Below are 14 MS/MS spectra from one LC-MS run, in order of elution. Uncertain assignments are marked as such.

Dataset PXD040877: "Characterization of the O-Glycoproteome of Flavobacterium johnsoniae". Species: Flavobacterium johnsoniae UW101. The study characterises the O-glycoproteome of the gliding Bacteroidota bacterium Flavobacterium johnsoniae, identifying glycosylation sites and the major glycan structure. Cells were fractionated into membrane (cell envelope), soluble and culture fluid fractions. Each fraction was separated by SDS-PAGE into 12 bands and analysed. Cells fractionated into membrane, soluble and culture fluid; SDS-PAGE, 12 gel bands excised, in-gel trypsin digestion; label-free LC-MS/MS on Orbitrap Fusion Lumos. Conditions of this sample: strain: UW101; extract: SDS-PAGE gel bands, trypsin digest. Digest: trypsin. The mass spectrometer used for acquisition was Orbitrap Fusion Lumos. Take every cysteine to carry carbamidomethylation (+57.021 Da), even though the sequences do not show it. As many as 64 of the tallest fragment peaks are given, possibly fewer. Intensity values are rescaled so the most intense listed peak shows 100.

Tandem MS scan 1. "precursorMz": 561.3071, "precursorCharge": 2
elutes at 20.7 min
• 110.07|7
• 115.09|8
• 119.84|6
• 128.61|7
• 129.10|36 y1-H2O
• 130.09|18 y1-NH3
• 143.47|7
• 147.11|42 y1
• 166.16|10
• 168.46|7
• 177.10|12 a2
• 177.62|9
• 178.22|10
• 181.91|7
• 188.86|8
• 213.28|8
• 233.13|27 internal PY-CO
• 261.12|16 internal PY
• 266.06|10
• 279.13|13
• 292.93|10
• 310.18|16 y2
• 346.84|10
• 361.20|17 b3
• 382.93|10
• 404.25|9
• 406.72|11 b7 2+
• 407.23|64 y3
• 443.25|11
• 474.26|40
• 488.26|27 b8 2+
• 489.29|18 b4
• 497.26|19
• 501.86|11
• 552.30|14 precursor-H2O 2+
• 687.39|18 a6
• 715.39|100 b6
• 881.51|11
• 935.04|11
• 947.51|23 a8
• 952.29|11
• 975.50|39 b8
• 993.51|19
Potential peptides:
* GFRKPEPYK	near certain, 99%
Monoisotopic mass: 1120.6029 Da
Precursor mass error: -2.9 ppm
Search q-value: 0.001
Protein's organism: Flavobacterium johnsoniae

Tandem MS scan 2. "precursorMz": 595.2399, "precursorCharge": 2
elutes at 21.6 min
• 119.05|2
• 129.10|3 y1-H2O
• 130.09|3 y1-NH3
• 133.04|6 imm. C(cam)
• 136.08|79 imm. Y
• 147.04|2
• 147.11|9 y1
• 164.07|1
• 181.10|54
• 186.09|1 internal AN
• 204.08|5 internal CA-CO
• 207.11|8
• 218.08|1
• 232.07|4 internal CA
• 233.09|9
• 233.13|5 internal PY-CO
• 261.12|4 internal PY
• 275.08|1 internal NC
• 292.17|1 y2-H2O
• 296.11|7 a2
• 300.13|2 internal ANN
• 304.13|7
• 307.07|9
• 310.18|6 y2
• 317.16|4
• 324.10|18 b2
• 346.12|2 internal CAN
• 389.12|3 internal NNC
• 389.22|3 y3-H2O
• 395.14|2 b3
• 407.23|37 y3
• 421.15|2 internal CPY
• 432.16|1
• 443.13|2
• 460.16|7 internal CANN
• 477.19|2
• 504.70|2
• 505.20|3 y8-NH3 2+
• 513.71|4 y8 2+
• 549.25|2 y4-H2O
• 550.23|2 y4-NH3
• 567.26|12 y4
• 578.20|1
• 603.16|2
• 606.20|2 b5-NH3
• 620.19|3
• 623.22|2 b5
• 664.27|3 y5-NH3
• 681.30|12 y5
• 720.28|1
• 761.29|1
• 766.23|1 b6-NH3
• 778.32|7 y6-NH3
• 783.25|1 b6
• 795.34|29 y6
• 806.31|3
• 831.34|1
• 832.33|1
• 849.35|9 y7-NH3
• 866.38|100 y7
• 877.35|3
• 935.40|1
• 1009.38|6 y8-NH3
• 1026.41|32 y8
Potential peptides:
* YCANNCPYK	near certain, 99%
Monoisotopic mass: 1188.4692 Da
Precursor mass error: -3.3 ppm
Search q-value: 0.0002
Protein's organism: Flavobacterium johnsoniae

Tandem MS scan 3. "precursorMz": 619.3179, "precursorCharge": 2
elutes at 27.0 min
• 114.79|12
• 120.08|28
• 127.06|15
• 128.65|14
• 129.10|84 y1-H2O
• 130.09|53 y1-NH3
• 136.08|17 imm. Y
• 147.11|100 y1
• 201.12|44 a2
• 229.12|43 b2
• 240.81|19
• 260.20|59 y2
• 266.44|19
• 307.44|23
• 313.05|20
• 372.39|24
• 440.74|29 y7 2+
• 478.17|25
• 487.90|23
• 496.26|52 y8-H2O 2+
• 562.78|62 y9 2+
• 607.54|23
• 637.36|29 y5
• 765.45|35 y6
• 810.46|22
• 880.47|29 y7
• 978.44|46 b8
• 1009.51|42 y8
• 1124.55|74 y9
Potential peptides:
* IDEDKDYVLK	near certain, 99%
Monoisotopic mass: 1236.6238 Da
Precursor mass error: -2.0 ppm
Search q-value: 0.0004
Protein's organism: Flavobacterium johnsoniae

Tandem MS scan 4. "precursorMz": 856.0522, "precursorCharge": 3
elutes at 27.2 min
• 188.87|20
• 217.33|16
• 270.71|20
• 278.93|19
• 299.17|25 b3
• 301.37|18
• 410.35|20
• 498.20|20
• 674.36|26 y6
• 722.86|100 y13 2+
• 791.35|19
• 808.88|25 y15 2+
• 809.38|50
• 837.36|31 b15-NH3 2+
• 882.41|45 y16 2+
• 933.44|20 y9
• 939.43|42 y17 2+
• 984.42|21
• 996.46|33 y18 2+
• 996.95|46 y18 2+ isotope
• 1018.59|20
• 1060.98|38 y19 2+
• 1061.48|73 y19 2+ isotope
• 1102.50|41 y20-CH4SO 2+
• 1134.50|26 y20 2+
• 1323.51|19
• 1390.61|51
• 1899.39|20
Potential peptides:
* IGQM[+15.9949]ENNFGDAHFRGSDNGNTIR	very likely, 90%
Monoisotopic mass: 2565.1415 Da
Precursor mass error: -2.6 ppm
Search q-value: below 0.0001
Protein's organism: Flavobacterium johnsoniae

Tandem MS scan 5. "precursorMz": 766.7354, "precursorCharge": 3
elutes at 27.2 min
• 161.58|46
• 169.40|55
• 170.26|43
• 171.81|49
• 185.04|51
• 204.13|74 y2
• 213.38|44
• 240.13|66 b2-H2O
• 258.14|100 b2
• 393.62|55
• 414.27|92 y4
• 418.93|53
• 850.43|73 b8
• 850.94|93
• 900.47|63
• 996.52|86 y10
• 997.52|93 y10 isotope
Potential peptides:
* EKELVGHGTLTHPHGFGSPIGK	toss-up, 60%
* other	toss-up, 40%

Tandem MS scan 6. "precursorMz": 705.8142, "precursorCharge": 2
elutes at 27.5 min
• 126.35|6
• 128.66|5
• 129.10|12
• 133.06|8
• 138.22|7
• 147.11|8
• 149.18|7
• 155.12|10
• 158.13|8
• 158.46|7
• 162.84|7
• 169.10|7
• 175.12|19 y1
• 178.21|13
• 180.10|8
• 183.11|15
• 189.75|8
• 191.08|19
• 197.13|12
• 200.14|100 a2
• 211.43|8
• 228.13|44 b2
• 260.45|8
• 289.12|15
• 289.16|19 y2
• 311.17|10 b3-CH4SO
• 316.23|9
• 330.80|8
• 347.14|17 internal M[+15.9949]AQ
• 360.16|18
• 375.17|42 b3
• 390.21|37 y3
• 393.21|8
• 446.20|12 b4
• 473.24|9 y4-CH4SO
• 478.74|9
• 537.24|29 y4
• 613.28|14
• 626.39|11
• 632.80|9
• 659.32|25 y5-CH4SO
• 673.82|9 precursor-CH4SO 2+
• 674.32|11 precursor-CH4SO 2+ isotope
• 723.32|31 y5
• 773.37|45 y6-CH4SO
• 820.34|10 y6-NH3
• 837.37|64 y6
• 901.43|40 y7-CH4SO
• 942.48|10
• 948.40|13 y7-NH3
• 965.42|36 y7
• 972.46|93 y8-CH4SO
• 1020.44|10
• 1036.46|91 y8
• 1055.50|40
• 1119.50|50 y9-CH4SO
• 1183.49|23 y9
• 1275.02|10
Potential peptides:
* NLM[+15.9949]AQNWM[+15.9949]TNR	near certain, 99%
Monoisotopic mass: 1409.6180 Da
Precursor mass error: -2.9 ppm
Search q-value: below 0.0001
Protein's organism: Flavobacterium johnsoniae

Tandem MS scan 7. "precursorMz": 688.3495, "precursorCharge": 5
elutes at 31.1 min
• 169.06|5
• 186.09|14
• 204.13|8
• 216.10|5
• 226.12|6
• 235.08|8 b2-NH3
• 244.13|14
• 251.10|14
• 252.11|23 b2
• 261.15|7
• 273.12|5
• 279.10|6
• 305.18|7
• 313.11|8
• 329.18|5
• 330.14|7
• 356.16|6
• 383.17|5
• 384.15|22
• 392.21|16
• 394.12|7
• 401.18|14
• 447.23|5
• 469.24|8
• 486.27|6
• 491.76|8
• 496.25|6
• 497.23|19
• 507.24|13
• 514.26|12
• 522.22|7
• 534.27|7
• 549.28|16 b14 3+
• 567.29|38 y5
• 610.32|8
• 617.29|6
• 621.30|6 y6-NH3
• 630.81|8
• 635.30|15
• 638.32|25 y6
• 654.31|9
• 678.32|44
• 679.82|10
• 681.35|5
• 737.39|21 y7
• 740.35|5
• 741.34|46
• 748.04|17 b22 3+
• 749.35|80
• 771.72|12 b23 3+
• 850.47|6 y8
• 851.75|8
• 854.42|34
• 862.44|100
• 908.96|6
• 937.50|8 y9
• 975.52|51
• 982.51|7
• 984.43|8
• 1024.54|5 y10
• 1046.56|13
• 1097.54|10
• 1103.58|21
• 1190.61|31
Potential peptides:
* NHPDNKLPHNIDLHAVTGPGGGATSSLVAPGHEK	very likely, 90%
Monoisotopic mass: 3436.7236 Da
Precursor mass error: -3.6 ppm
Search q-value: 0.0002
Protein's organism: Flavobacterium johnsoniae
Likely interfering peptide: ANSGAIIAGSSWNK [z=2] - b2 186.09, y2 261.15, b3 273.12, b4 330.14, b5 401.18, y3 447.23, b6 514.26, y4 534.27, y6 678.32, y7 749.35, y8 862.44, y9 975.52, y10 1046.56, y11 1103.58, y12 1190.61

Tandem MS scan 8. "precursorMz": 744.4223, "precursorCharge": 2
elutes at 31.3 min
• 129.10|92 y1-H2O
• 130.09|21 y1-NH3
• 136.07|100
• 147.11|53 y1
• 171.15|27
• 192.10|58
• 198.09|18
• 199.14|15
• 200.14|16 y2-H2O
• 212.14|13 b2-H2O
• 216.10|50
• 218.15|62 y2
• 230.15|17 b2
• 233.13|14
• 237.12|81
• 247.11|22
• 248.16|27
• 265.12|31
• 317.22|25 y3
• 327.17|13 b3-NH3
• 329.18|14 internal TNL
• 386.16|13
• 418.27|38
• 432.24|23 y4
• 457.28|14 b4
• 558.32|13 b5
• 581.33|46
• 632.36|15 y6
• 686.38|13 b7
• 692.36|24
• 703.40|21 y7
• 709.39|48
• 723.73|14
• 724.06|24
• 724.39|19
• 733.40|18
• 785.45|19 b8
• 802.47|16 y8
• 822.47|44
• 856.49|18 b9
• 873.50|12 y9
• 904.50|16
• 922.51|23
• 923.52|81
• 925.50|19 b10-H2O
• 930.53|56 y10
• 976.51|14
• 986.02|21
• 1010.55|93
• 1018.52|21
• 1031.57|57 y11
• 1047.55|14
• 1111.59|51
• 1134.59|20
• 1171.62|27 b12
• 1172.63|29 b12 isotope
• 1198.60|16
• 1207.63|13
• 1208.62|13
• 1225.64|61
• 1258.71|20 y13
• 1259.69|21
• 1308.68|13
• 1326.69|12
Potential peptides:
* KTNLTGAVASIDVAK	near certain, 99%
Monoisotopic mass: 1486.8355 Da
Precursor mass error: -3.7 ppm
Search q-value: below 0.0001
Protein's organism: Flavobacterium johnsoniae

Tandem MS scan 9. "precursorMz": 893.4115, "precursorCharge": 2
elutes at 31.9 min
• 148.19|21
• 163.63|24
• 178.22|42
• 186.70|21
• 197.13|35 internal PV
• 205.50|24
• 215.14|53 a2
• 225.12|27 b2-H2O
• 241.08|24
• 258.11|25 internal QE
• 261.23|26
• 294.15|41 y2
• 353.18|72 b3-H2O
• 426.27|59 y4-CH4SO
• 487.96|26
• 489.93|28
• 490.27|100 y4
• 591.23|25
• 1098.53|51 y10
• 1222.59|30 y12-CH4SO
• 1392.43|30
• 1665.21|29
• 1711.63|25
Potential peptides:
* ELQESTDFGSTTPVM[+15.9949]K	toss-up, 60%
* other	toss-up, 40%

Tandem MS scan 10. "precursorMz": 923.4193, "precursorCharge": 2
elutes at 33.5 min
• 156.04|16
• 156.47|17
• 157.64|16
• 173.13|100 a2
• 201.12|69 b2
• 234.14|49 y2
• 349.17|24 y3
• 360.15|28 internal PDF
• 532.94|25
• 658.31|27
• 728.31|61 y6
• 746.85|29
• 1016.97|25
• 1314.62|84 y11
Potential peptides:
* SLESDPDFVKSYEDSK	very likely, 90%
Monoisotopic mass: 1844.8316 Da
Precursor mass error: -4.1 ppm
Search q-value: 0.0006
Protein's organism: Flavobacterium johnsoniae

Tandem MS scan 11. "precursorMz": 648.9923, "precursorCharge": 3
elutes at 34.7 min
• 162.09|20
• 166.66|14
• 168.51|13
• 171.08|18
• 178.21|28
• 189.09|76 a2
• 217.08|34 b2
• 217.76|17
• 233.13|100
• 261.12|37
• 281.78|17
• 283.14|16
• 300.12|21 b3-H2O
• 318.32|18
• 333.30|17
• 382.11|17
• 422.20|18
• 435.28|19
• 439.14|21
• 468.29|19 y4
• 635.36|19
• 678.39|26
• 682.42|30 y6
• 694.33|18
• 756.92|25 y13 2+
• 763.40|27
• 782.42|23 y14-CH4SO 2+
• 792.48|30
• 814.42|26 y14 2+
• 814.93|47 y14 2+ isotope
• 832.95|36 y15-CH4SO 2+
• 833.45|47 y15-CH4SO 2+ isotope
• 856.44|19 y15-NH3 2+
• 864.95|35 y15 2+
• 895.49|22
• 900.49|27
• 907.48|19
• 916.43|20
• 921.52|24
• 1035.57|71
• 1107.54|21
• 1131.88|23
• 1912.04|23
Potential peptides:
* DTTDEDRVALM[+15.9949]TIHLAK	very likely, 90%
Monoisotopic mass: 1943.9622 Da
Precursor mass error: -3.7 ppm
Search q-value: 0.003
Protein's organism: Flavobacterium johnsoniae

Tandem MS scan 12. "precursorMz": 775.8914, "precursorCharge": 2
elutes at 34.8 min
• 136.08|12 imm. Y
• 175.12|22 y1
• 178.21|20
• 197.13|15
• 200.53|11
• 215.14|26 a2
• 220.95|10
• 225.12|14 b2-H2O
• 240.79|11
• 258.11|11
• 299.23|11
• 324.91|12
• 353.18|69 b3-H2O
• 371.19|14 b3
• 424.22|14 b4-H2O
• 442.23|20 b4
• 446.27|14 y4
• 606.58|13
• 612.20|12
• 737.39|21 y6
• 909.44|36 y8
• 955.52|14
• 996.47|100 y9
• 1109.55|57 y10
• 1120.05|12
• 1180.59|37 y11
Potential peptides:
* EIQALSGDQYGTIR	near certain, 99%
Monoisotopic mass: 1549.7736 Da
Precursor mass error: -3.5 ppm
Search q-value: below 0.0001
Protein's organism: Flavobacterium johnsoniae

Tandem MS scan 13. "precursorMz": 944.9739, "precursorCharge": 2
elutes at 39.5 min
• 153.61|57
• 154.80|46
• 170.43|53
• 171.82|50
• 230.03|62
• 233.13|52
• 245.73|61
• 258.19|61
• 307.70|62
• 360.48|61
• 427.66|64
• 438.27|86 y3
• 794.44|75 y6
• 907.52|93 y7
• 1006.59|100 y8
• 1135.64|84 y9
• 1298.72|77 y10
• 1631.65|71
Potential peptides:
* AGFNNSYEVLNELYKK	very likely, 90%
Monoisotopic mass: 1887.9367 Da
Precursor mass error: -1.8 ppm
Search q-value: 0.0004
Protein's organism: Flavobacterium johnsoniae

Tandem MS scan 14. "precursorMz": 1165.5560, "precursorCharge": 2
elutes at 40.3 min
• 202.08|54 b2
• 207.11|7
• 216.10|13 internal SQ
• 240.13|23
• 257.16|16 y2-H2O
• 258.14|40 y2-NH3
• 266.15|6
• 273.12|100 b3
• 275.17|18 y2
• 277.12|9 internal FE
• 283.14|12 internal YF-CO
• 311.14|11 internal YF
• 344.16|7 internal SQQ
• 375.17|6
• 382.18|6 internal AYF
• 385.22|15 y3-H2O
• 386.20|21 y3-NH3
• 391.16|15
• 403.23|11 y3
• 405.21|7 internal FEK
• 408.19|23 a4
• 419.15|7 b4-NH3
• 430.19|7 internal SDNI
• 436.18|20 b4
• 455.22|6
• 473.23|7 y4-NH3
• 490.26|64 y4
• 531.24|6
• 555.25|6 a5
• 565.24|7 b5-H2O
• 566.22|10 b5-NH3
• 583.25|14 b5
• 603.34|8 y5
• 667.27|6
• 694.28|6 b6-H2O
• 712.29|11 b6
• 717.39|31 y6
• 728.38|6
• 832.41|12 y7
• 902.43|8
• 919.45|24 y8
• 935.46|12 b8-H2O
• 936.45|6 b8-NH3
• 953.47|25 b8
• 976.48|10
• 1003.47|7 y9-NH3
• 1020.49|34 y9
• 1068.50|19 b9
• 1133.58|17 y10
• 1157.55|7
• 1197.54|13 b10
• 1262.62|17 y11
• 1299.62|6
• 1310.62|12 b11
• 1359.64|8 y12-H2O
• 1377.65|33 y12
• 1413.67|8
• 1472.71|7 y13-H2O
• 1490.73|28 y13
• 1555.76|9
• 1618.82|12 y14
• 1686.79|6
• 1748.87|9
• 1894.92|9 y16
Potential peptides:
* SNAYFEKLDELTSDNISQQK	near certain, 99%
Monoisotopic mass: 2329.1074 Da
Precursor mass error: -4.3 ppm
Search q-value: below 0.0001
Protein's organism: Flavobacterium johnsoniae